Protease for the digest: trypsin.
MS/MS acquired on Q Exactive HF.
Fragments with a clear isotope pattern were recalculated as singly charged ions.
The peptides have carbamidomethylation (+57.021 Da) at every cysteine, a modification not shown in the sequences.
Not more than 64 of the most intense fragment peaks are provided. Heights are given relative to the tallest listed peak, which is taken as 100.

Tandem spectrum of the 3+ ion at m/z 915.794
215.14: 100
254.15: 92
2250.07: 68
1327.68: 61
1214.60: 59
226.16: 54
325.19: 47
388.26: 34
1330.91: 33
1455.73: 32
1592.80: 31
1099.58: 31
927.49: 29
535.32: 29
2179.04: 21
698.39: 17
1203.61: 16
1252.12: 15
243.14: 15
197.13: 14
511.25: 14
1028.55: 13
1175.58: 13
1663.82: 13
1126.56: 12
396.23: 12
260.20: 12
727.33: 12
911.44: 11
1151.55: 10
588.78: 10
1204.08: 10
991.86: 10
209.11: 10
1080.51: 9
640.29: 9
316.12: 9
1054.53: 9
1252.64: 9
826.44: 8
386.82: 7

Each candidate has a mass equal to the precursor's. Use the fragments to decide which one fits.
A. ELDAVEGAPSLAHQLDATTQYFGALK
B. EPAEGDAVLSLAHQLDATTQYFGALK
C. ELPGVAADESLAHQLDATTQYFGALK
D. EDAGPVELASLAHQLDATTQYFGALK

The answer is C.

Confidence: confident
Annotation: y2 +LK (260.20); y4 +GA (388.26); y5 +F (535.32); y6 +Y (698.39); y7 +Q (826.44); y8 +T (927.49); y9 +T (1028.55); y10 +A (1099.58); y11 +D (1214.60); y12 +L (1327.68); y13 +Q (1455.73); y14 +H (1592.80); y15 +A (1663.82); y19^2 (1054.53); y20 +A (2179.04); y21 +A (2250.07); y23^2 +GV (1203.61); y24^2 +P (1252.12); b2 +EL (243.14); a2 (215.14); PGV internal (254.15); ADE internal (316.12); PGVA internal (325.19)